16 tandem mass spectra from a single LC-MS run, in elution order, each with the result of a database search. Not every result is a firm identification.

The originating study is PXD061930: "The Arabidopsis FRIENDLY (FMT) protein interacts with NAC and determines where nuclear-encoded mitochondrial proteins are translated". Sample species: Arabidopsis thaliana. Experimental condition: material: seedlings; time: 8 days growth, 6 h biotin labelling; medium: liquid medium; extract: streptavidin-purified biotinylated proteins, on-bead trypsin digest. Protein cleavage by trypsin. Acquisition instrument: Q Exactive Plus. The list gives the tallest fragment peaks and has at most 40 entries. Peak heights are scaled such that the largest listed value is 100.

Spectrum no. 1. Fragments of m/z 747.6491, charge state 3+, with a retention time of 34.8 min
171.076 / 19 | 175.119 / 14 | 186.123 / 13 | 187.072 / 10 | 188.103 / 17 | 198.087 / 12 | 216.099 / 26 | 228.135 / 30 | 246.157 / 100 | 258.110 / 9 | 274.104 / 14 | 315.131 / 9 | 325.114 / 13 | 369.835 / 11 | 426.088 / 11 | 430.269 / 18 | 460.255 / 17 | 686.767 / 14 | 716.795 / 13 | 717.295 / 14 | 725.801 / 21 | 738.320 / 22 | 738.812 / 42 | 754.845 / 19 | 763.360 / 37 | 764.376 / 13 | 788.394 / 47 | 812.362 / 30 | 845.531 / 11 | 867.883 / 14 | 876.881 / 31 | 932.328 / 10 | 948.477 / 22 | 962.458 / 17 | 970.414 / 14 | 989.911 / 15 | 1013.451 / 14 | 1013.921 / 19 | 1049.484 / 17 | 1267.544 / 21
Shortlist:
1. QSSGEEDSEQSEGKTSDVDAR (90%)
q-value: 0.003
Interpreted peaks:
171.076 / 19 (?) | 175.119 / 14 (y_1) | 186.123 / 13 (int(GK)) | 187.072 / 10 (int(GE)) | 188.103 / 17 (a_2) | 198.087 / 12 (b_2-H2O) | 216.099 / 26 (b_2) | 228.135 / 30 (?) | 246.157 / 100 (y_2) | 258.110 / 9 (?) | 274.104 / 14 (int(SGE)) | 315.131 / 9 (?) | 325.114 / 13 (?) | 369.835 / 11 (?) | 426.088 / 11 (?) | 430.269 / 18 (?) | 460.255 / 17 (y_4) | 686.767 / 14 (?) | 716.795 / 13 (?) | 717.295 / 14 (?) | 725.801 / 21 (?) | 738.320 / 22 (?) | 738.812 / 42 (?) | 754.845 / 19 (y_14^2) | 763.360 / 37 (y_7) | 764.376 / 13 (?) | 788.394 / 47 (?) | 812.362 / 30 (y_15^2) | 845.531 / 11 (?) | 867.883 / 14 (y_16-H2O^2) | 876.881 / 31 (y_16^2) | 932.328 / 10 (?) | 948.477 / 22 (y_9) | 962.458 / 17 (?) | 970.414 / 14 (?) | 989.911 / 15 (?) | 1013.451 / 14 (?) | 1013.921 / 19 (?) | 1049.484 / 17 (?) | 1267.544 / 21 (?)
Probable co-eluting peptide: AADSTSSSPSVASGDR [z=2] - b_3 258.110, y_8 788.394, y_10 962.458, y_11 1049.484

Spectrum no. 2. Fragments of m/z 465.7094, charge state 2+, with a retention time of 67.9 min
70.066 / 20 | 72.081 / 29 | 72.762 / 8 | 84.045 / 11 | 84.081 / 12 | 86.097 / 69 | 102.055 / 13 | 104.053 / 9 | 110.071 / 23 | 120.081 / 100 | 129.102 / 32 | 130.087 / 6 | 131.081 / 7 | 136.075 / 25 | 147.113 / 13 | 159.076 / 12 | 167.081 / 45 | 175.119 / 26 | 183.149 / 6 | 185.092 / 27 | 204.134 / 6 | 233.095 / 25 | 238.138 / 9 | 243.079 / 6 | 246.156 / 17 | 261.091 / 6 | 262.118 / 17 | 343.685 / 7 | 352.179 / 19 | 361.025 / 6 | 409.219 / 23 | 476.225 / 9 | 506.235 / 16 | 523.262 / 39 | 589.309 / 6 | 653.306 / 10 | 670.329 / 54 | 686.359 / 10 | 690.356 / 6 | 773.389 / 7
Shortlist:
1. EMFNYAR (95%)
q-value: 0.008
Interpreted peaks:
70.066 / 20 (?) | 72.081 / 29 (?) | 72.762 / 8 (?) | 84.045 / 11 (imm E-H2O) | 84.081 / 12 (?) | 86.097 / 69 (?) | 102.055 / 13 (a_1) | 104.053 / 9 (imm M) | 110.071 / 23 (?) | 120.081 / 100 (imm F) | 129.102 / 32 (?) | 130.087 / 6 (?) | 131.081 / 7 (?) | 136.075 / 25 (imm Y) | 147.113 / 13 (?) | 159.076 / 12 (?) | 167.081 / 45 (?) | 175.119 / 26 (y_1) | 183.149 / 6 (?) | 185.092 / 27 (?) | 204.134 / 6 (?) | 233.095 / 25 (a_2) | 238.138 / 9 (?) | 243.079 / 6 (b_2-H2O) | 246.156 / 17 (y_2) | 261.091 / 6 (b_2) | 262.118 / 17 (int(FN)) | 343.685 / 7 (?) | 352.179 / 19 (?) | 361.025 / 6 (?) | 409.219 / 23 (y_3) | 476.225 / 9 (?) | 506.235 / 16 (y_4-NH3) | 523.262 / 39 (y_4) | 589.309 / 6 (?) | 653.306 / 10 (y_5-NH3) | 670.329 / 54 (y_5) | 686.359 / 10 (?) | 690.356 / 6 (?) | 773.389 / 7 (?)

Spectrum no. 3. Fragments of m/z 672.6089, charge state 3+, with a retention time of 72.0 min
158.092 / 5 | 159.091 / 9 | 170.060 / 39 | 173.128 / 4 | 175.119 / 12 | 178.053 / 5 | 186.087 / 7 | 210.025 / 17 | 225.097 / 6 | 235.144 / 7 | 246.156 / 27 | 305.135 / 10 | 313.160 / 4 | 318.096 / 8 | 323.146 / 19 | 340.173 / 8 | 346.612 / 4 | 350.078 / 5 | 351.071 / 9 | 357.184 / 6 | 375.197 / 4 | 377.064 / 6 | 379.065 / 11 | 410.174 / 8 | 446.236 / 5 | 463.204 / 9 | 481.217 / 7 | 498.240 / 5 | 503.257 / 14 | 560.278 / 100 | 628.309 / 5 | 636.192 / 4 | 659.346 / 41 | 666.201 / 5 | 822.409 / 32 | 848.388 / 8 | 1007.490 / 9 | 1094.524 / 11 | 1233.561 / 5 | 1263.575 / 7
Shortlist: unknown

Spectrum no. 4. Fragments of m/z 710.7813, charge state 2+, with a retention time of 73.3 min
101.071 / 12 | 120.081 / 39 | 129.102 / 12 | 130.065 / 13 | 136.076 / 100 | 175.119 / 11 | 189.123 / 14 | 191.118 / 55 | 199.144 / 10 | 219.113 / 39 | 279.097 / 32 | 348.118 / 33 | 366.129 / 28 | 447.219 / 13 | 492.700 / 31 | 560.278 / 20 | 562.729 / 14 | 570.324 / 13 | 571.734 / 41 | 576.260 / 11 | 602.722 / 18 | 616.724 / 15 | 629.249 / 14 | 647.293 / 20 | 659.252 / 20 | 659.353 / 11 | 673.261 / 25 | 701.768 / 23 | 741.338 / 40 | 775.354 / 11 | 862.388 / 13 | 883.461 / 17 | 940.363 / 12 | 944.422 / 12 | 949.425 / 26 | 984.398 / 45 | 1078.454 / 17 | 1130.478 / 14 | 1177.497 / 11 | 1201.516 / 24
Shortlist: unidentified

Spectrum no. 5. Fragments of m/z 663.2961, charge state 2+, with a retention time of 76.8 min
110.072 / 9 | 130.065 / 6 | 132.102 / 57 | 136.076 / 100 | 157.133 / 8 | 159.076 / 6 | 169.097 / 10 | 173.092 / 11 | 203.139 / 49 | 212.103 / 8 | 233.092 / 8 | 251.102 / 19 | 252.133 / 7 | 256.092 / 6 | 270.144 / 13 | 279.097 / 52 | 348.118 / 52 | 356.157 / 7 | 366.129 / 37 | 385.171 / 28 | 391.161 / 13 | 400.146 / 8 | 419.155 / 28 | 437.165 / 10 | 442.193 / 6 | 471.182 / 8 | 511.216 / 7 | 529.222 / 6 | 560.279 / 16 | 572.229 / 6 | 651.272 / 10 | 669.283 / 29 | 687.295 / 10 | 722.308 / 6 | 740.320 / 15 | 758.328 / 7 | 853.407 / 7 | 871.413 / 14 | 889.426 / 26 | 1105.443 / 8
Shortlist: no confident match

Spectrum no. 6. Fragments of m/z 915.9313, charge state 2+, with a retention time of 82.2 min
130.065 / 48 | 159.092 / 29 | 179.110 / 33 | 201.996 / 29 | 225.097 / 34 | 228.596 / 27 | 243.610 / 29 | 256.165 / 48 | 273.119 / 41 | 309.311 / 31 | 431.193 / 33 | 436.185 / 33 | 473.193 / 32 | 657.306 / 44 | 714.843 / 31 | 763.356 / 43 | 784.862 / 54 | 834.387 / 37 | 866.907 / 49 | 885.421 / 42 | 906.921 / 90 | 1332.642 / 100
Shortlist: none found

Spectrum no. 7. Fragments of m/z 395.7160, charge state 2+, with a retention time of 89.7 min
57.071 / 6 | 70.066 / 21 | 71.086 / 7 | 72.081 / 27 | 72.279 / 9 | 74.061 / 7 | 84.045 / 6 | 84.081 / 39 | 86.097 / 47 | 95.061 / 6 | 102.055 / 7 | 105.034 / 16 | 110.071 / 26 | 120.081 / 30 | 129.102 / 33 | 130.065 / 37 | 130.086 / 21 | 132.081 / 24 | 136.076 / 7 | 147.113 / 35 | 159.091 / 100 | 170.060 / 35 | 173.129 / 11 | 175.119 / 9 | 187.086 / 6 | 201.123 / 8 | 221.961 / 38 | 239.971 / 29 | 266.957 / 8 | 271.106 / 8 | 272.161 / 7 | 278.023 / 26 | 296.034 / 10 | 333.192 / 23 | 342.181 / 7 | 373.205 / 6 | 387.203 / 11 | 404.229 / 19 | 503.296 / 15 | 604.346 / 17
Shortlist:
1. WTGLTGR (70%)
2. something else (30%)
Interpreted peaks:
57.071 / 6 (?) | 70.066 / 21 (?) | 71.086 / 7 (?) | 72.081 / 27 (?) | 72.279 / 9 (?) | 74.061 / 7 (imm T) | 84.045 / 6 (?) | 84.081 / 39 (?) | 86.097 / 47 (imm L/I) | 95.061 / 6 (?) | 102.055 / 7 (?) | 105.034 / 16 (?) | 110.071 / 26 (?) | 120.081 / 30 (?) | 129.102 / 33 (?) | 130.065 / 37 (?) | 130.086 / 21 (?) | 132.081 / 24 (?) | 136.076 / 7 (?) | 147.113 / 35 (?) | 159.091 / 100 (imm W) | 170.060 / 35 (?) | 173.129 / 11 (?) | 175.119 / 9 (y_1) | 187.086 / 6 (?) | 201.123 / 8 (?) | 221.961 / 38 (?) | 239.971 / 29 (?) | 266.957 / 8 (?) | 271.106 / 8 (?) | 272.161 / 7 (int(TGL)) | 278.023 / 26 (?) | 296.034 / 10 (?) | 333.192 / 23 (y_3) | 342.181 / 7 (?) | 373.205 / 6 (int(TGLT)) | 387.203 / 11 (precursor-NH3^2) | 404.229 / 19 (?) | 503.296 / 15 (y_5) | 604.346 / 17 (y_6)

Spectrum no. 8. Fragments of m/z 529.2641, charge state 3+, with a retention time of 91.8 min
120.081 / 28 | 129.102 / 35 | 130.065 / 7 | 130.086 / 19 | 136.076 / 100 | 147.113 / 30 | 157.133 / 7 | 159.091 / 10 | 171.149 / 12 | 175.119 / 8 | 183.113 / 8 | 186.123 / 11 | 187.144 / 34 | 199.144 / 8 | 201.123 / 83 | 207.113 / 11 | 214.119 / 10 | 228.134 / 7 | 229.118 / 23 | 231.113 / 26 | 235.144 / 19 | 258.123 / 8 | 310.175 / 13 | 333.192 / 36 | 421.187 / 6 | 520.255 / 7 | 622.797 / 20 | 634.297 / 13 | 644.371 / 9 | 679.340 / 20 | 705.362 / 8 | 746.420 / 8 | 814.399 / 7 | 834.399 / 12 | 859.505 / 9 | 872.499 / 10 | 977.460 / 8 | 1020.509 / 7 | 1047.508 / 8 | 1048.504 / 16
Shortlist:
1. QFYVNVEKEDWK as its M+1 isotope (80%)
2. something else (20%)
Interpreted peaks:
120.081 / 28 (imm F) | 129.102 / 35 (y_1-H2O) | 130.065 / 7 (?) | 130.086 / 19 (y_1-NH3) | 136.076 / 100 (imm Y) | 147.113 / 30 (y_1) | 157.133 / 7 (?) | 159.091 / 10 (imm W) | 171.149 / 12 (?) | 175.119 / 8 (?) | 183.113 / 8 (?) | 186.123 / 11 (?) | 187.144 / 34 (?) | 199.144 / 8 (?) | 201.123 / 83 (?) | 207.113 / 11 (?) | 214.119 / 10 (?) | 228.134 / 7 (?) | 229.118 / 23 (?) | 231.113 / 26 (?) | 235.144 / 19 (?) | 258.123 / 8 (b_2-H2O) | 310.175 / 13 (?) | 333.192 / 36 (y_2) | 421.187 / 6 (b_3-H2O) | 520.255 / 7 (b_4-H2O) | 622.797 / 20 (?) | 634.297 / 13 (b_5-H2O) | 644.371 / 9 (?) | 679.340 / 20 (?) | 705.362 / 8 (y_5) | 746.420 / 8 (?) | 814.399 / 7 (?) | 834.399 / 12 (y_6) | 859.505 / 9 (?) | 872.499 / 10 (?) | 977.460 / 8 (?) | 1020.509 / 7 (?) | 1047.508 / 8 (y_8) | 1048.504 / 16 (y_8+i)

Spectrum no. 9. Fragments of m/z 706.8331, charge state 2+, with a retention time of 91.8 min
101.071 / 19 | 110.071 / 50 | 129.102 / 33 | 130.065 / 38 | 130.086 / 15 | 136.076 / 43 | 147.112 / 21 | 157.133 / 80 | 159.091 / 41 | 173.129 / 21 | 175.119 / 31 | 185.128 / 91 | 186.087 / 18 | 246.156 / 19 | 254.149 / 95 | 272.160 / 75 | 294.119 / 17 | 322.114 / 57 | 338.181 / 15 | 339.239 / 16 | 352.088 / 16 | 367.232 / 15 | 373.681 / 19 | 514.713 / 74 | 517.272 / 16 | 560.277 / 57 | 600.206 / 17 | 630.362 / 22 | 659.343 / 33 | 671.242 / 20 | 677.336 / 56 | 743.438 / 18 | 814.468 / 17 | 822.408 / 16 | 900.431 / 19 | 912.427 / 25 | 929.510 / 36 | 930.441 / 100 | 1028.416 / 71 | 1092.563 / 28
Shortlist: no peptide assigned

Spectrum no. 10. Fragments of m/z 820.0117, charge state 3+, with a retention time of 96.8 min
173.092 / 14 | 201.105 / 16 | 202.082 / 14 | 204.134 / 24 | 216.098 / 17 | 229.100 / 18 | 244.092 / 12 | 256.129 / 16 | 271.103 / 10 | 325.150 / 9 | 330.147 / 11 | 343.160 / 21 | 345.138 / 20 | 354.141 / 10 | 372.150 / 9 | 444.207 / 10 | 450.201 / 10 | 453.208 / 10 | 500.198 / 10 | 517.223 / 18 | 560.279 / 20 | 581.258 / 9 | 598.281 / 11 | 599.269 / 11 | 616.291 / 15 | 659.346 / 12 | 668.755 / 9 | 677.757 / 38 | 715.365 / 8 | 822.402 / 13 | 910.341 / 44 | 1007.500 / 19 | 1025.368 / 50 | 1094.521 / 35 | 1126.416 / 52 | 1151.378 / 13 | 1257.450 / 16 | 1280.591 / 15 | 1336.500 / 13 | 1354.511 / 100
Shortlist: unassigned

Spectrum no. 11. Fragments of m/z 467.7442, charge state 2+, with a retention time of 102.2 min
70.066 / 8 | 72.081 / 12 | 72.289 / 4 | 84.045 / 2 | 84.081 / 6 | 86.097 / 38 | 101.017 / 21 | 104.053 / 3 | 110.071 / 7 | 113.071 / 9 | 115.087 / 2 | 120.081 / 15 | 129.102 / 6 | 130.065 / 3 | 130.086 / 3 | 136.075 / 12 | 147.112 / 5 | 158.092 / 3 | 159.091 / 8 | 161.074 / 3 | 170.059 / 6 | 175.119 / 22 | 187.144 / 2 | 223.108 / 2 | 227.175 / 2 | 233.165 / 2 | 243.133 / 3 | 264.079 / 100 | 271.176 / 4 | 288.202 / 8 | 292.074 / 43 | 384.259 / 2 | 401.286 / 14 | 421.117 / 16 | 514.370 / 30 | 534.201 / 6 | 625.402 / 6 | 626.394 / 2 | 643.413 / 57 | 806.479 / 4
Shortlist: no confident match

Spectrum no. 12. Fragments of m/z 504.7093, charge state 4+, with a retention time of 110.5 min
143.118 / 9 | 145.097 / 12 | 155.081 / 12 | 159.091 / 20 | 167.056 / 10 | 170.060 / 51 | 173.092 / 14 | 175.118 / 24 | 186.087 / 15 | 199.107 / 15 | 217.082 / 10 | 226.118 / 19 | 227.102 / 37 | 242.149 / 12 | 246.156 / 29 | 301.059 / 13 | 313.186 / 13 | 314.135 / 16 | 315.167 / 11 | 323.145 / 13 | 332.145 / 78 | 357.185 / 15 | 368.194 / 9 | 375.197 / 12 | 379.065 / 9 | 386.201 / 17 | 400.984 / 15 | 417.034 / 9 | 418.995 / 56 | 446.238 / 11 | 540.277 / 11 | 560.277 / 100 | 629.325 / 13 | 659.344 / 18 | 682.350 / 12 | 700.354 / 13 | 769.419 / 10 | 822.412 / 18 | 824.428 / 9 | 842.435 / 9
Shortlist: unidentified

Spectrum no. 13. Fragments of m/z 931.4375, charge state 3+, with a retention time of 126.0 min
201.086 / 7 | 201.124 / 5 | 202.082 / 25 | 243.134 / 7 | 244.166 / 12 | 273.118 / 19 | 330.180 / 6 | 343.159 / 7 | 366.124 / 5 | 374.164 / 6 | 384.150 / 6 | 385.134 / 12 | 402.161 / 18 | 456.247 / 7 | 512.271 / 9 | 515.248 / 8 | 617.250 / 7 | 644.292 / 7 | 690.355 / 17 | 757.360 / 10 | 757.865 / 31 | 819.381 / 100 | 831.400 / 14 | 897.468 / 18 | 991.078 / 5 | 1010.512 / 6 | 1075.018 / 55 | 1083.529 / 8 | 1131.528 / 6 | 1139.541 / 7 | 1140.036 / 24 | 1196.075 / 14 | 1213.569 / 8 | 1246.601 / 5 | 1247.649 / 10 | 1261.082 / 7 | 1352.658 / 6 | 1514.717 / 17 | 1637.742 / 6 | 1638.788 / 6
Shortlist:
1. SNAELEPSVLDPRDEYTADSWIER (90%)
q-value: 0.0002
Interpreted peaks:
201.086 / 7 (int(AE)) | 201.124 / 5 (?) | 202.082 / 25 (b_2) | 243.134 / 7 (int(EL)) | 244.166 / 12 (?) | 273.118 / 19 (b_3) | 330.180 / 6 (?) | 343.159 / 7 (?) | 366.124 / 5 (?) | 374.164 / 6 (a_4) | 384.150 / 6 (b_4-H2O) | 385.134 / 12 (b_4-NH3) | 402.161 / 18 (b_4) | 456.247 / 7 (?) | 512.271 / 9 (int(PSVLD)) | 515.248 / 8 (b_5) | 617.250 / 7 (?) | 644.292 / 7 (b_6) | 690.355 / 17 (y_5) | 757.360 / 10 (?) | 757.865 / 31 (?) | 819.381 / 100 (y_13^2) | 831.400 / 14 (?) | 897.468 / 18 (?) | 991.078 / 5 (?) | 1010.512 / 6 (?) | 1075.018 / 55 (y_18^2) | 1083.529 / 8 (?) | 1131.528 / 6 (?) | 1139.541 / 7 (y_19^2) | 1140.036 / 24 (?) | 1196.075 / 14 (y_20^2) | 1213.569 / 8 (?) | 1246.601 / 5 (?) | 1247.649 / 10 (?) | 1261.082 / 7 (?) | 1352.658 / 6 (?) | 1514.717 / 17 (?) | 1637.742 / 6 (y_13) | 1638.788 / 6 (?)

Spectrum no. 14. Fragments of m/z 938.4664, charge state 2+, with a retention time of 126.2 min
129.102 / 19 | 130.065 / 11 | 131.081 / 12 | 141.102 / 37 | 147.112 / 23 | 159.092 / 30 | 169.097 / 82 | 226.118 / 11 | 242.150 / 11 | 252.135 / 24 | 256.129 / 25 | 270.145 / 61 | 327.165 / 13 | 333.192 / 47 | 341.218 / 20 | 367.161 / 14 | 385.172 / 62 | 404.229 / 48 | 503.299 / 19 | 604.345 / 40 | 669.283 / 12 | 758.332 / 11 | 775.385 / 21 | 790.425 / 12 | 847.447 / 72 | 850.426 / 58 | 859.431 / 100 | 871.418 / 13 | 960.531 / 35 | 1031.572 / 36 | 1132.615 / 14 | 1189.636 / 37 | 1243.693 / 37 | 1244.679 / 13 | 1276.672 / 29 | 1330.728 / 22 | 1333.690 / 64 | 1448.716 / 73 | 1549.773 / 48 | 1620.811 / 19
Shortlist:
1. [Acetyl]-MEDKSPTLLISEDLSR (55%)
2. KSASTTSDHIETNKNNK as its M+1 isotope (10%)
3. something else (35%)
The evidence is split between these peptides.
Interpreted peaks for the leading candidate:
129.102 / 19 (?) | 130.065 / 11 (?) | 131.081 / 12 (?) | 141.102 / 37 (?) | 147.112 / 23 (?) | 159.092 / 30 (?) | 169.097 / 82 (?) | 226.118 / 11 (?) | 242.150 / 11 (?) | 252.135 / 24 (?) | 256.129 / 25 (?) | 270.145 / 61 (?) | 327.165 / 13 (?) | 333.192 / 47 (?) | 341.218 / 20 (?) | 367.161 / 14 (?) | 385.172 / 62 (?) | 404.229 / 48 (?) | 503.299 / 19 (?) | 604.345 / 40 (?) | 669.283 / 12 (?) | 758.332 / 11 (?) | 775.385 / 21 (?) | 790.425 / 12 (?) | 847.447 / 72 (?) | 850.426 / 58 (?) | 859.431 / 100 (?) | 871.418 / 13 (?) | 960.531 / 35 (?) | 1031.572 / 36 (?) | 1132.615 / 14 (?) | 1189.636 / 37 (?) | 1243.693 / 37 (y_11) | 1244.679 / 13 (?) | 1276.672 / 29 (?) | 1330.728 / 22 (y_12) | 1333.690 / 64 (?) | 1448.716 / 73 (?) | 1549.773 / 48 (?) | 1620.811 / 19 (?)

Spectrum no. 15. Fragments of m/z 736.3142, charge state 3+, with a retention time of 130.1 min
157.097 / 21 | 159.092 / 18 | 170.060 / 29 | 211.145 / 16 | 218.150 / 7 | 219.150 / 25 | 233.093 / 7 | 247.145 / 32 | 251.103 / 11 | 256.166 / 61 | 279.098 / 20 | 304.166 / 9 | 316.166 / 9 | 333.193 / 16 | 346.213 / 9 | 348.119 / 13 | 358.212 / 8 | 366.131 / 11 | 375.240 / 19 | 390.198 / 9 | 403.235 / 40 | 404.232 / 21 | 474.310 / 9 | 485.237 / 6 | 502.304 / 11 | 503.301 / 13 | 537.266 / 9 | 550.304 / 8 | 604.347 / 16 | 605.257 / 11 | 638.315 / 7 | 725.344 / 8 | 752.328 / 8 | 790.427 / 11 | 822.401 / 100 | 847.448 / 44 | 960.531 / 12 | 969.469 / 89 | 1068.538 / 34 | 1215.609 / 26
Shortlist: none found

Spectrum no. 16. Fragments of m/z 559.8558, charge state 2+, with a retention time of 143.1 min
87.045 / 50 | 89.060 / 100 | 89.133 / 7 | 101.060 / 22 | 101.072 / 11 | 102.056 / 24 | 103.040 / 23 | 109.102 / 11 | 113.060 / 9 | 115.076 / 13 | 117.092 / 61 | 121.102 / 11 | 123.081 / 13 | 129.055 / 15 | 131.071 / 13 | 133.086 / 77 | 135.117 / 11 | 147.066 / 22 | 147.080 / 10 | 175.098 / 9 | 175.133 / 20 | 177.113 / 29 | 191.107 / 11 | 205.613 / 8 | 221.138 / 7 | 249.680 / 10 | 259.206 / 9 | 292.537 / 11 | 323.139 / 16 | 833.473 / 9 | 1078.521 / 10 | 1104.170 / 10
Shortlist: unknown